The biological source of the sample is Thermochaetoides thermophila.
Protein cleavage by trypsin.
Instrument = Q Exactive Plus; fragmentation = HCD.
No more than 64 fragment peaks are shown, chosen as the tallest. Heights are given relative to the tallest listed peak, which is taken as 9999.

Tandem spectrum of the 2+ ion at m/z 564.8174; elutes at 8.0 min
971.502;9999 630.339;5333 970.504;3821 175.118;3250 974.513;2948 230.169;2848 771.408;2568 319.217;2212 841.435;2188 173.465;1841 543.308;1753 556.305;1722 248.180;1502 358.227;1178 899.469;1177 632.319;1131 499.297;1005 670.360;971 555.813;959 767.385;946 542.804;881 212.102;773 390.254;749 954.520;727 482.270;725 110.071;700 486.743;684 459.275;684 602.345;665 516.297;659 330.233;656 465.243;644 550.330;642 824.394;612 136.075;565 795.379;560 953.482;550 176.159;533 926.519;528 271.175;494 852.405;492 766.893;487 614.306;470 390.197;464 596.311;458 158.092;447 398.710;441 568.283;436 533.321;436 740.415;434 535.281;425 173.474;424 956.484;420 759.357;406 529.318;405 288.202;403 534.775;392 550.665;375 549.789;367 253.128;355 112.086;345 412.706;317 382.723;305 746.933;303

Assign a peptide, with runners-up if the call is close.
- [+229.1629]-QTGNPNLR (confidence 99%)

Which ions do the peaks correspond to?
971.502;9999[unassigned] 630.339;5333[b4] 970.504;3821[unassigned] 175.118;3250[y1] 974.513;2948[unassigned] 230.169;2848[intact tag] 771.408;2568[y7] 319.217;2212[unassigned] 841.435;2188[b6] 173.465;1841[unassigned] 543.308;1753[unassigned] 556.305;1722[parent-NH3²⁺] 248.180;1502[unassigned] 358.227;1178[b1] 899.469;1177[unassigned] 632.319;1131[unassigned] 499.297;1005[y4] 670.360;971[y6] 555.813;959[parent-H2O²⁺] 767.385;946[unassigned] 542.804;881[unassigned] 212.102;773[unassigned] 390.254;749[unassigned] 954.520;727[b7] 482.270;725[y4-NH3] 110.071;700[unassigned] 486.743;684[unassigned] 459.275;684[b2] 602.345;665[a4] 516.297;659[b3] 330.233;656[a1] 465.243;644[unassigned] 550.330;642[unassigned] 824.394;612[unassigned] 136.075;565[unassigned] 795.379;560[unassigned] 953.482;550[unassigned] 176.159;533[unassigned] 926.519;528[a7] 271.175;494[y2-NH3] 852.405;492[unassigned] 766.893;487[unassigned] 614.306;470[unassigned] 390.197;464[unassigned] 596.311;458[y5-NH3] 158.092;447[y1-NH3] 398.710;441[unassigned] 568.283;436[unassigned] 533.321;436[unassigned] 740.415;434[unassigned] 535.281;425[unassigned] 173.474;424[unassigned] 956.484;420[unassigned] 759.357;406[unassigned] 529.318;405[unassigned] 288.202;403[y2] 534.775;392[unassigned] 550.665;375[unassigned] 549.789;367[unassigned] 253.128;355[unassigned] 112.086;345[imm(R-NH3)] 412.706;317[unassigned] 382.723;305[unassigned] 746.933;303[unassigned]